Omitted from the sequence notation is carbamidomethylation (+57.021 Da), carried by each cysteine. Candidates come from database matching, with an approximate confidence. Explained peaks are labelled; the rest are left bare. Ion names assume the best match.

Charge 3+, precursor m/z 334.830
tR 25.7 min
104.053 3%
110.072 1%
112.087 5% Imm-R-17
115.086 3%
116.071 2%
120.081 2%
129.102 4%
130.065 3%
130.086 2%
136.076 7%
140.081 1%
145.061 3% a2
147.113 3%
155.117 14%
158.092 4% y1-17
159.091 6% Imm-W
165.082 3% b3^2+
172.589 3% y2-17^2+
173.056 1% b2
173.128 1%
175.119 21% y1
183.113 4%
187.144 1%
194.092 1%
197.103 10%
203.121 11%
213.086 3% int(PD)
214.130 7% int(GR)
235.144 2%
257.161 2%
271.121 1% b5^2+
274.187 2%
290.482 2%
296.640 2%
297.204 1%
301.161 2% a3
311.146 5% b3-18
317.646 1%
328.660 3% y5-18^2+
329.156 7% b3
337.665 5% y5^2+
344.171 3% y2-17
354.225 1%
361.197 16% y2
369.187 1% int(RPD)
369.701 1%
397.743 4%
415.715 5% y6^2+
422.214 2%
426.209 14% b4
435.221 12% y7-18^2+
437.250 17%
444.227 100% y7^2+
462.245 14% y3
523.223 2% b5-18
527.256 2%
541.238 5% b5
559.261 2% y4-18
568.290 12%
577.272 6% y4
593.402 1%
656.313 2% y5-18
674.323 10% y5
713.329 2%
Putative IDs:
- N[+0.9840]GRPDTWR	99%
Modified residues: deamidation on N1
Elemental formula: C42H63N15O14
Theoretical neutral mass: 1001.4679 Da
Bond coverage: 7 of 7
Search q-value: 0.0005
Observed mass: 1001.468 Da

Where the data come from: Sample species: Marchantia polymorpha. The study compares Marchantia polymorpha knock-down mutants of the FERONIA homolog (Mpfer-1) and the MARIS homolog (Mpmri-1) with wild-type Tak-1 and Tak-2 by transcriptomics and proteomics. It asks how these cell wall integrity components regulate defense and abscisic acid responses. Experimental condition: run type: fraction series; material: thallus with rhizoids; pooled conditions: Tak-1, Tak-2, Mpfer-1, Mpmri-1; extract: strong cation exchange fractionation; fraction: SCX fraction 8. Cleavage enzyme: trypsin. Note that the data were acquired on Q Exactive Plus with HCD fragmentation.